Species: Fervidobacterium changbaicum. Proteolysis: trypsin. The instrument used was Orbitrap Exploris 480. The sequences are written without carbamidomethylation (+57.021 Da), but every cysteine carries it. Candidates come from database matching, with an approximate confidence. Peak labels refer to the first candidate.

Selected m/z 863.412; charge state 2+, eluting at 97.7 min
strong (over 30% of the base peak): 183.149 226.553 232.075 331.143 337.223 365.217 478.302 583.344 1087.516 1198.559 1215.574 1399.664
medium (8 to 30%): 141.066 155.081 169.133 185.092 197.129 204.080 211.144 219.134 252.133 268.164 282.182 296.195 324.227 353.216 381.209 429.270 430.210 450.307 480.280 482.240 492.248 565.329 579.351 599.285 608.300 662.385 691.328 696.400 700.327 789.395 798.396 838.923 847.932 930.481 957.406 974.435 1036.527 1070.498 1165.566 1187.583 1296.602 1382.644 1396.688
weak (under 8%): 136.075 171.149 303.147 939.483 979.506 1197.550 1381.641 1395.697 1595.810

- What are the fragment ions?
  482.240 [y4], 979.506 [y8], 1036.527 [y9 +G], 1165.566 [y10 +E], 1296.602 [y11 +M], 232.075 [b2 +CA], 331.143 [b3 +V], 430.210 [b4 +V], 204.080 [a2], 303.147 [a3]

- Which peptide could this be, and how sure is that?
  CAVVMEGPWTIGFMK (confidence 99%)